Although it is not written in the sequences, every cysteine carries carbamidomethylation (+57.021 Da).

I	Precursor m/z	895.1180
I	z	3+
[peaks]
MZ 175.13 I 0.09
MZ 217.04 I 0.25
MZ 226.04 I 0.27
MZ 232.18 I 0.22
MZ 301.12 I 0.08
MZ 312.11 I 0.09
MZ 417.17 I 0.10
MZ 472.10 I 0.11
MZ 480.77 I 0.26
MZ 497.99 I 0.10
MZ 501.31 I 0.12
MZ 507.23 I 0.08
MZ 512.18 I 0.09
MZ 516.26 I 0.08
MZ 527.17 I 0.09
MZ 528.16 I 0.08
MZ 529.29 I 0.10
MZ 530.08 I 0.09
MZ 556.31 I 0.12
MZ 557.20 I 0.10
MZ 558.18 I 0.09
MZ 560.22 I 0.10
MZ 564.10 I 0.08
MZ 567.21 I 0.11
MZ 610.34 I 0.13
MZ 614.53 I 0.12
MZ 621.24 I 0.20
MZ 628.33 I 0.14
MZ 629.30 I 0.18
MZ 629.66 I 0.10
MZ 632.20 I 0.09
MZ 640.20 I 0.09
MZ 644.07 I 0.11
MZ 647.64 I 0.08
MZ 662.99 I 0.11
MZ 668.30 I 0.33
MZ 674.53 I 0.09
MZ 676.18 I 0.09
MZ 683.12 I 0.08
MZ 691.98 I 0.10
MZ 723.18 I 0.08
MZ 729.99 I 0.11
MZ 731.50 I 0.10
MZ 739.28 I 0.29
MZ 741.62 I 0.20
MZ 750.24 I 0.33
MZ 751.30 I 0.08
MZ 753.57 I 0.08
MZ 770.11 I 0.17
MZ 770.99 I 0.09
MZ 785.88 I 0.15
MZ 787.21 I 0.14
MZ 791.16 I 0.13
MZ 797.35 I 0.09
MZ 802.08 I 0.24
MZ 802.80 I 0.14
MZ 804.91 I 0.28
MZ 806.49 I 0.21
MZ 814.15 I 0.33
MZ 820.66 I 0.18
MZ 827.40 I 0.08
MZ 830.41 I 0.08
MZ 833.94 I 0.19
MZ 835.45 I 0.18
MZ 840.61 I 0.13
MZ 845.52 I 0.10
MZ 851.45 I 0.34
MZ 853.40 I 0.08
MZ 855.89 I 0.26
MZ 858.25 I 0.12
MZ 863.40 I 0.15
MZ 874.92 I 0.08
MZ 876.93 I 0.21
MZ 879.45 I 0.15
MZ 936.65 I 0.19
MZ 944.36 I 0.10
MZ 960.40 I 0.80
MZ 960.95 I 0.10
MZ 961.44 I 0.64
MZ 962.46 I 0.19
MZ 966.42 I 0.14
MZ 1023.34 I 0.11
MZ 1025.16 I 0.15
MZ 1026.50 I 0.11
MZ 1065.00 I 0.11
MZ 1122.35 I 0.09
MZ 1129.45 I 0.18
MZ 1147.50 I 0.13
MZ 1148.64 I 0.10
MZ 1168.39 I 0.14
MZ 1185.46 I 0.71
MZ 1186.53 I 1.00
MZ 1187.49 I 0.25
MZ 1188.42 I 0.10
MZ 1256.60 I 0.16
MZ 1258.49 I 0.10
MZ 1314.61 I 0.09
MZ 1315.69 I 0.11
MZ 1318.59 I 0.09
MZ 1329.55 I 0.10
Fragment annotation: [(175.13, "y1"), (507.23, "y4"), (621.24, "y5"), (750.24, "y6"), (863.40, "y7"), (960.40, "y8"), (1185.46, "y10"), (1314.61, "y11"), (529.29, "b5"), (628.33, "b6"), (1256.60, "b12"), (512.18, "b5-NH3"), (610.34, "b6-H2O"), (751.30, "y6 isotope")]
Possible sequences: {"AKDTIVLTNGENIEPQPIENACTR": "very strong, 99%"}
Calculated monoisotopic mass: 2682.3283 Da | Mass error: +1.4 ppm | Backbone bonds with an ion: 11 of 23 | Species: Trichodesmium erythraeum | Order not fixed by the main ion series: A1-I5, L7-N12, P15-Q16, A21-T23

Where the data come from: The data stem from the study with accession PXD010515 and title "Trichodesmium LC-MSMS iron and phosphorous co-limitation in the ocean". Sample origin: Trichodesmium erythraeum IMS101. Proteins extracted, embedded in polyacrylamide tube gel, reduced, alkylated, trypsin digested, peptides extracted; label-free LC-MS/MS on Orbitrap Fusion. The sample: strain: IMS101. Proteins were subjected to digestion with trypsin. Mass spectrometer: Orbitrap Fusion. MS2 resolution: low (0.5 m/z tolerance).